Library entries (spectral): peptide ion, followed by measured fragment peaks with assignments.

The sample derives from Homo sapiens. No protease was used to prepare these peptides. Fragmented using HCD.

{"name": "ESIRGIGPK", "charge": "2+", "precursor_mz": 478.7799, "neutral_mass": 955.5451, "mz_values": [102.055,106.230,115.086,127.087,129.102,130.087,139.598,142.126,147.113,155.082,171.076,186.879,189.087,199.071,207.568,217.082,226.155,236.021,244.166,253.165,266.150,269.966,284.161,287.841,301.187,305.689,314.695,374.294,404.684,409.491,414.258,418.882,464.882,464.934,468.257,469.773,471.296,485.004,486.274,497.207,508.252,515.297,515.779,525.280,543.292,547.677,584.352,610.365,610.803,627.397,628.378,656.372,685.397,686.409,695.389,696.382,713.394,723.452,740.480,810.486,827.490,840.374,892.779,932.415], "intensity_values": [1793,427,449,1122,1777,862,414,432,2169,1567,715,436,814,679,441,941,1334,426,4458,544,432,474,408,421,3984,925,1028,481,417,453,1530,1202,440,441,771,1750,850,458,461,469,511,464,411,945,1583,667,1052,1986,523,1305,6035,1616,2581,833,1301,1247,10000,504,1350,871,2126,460,414,453], "label": ["a1","","","internal-GP-CO","y1-H2O","y1-NH3","","","y1","internal-GP","","","a2","b2-H2O","","b2","y2-H2O","","y2","","","","y3-NH3","","y3","y6-NH3(2+)","","","","","y8(2+)","","","","b4-H2O","prec-H2O(2+)","y5","","b4","","","a5","","b5-H2O","b5","","","y6-NH3","","y6","a6","b6","a7","","b7-H2O","","b7","y7-NH3","y7","y8-NH3","","","",""]}
How sure: 0.99